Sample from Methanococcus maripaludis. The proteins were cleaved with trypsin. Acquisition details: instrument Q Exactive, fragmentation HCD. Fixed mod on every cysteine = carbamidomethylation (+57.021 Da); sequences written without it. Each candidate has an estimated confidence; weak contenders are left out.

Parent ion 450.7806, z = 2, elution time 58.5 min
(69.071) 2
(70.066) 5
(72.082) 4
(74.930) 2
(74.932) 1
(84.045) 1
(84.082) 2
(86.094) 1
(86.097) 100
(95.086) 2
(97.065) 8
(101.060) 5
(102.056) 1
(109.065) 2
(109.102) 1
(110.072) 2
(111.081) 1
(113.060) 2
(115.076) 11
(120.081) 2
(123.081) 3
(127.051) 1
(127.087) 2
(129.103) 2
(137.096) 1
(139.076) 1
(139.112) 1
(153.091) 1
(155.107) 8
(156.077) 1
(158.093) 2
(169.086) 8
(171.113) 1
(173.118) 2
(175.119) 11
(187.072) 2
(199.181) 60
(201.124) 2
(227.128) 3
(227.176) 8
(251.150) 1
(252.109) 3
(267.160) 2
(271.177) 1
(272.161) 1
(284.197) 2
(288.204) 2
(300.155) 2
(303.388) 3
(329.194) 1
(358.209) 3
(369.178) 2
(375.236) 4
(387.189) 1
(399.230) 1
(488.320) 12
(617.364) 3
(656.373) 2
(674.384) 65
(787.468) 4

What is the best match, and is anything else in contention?
LIGEISLR
Confidence: 99%

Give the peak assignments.
- 175.119: y1
- 288.204: y2
- 375.236: y3
- 488.320: y4
- 617.364: y5
- 674.384: y6
- 787.468: y7
- 227.176: b2
- 284.197: b3
- 158.093: y1-NH3
- 271.177: y2-NH3
- 358.209: y3-NH3
- 656.373: y6-H2O
- 199.181: a2
- 171.113: int. IG
- 187.072: int. GE
- 201.124: int. IS
- 300.155: int. IGE
- 387.189: int. GEIS
- 84.045: E-H2O immonium
- 86.097: L/I immonium
- 102.056: E immonium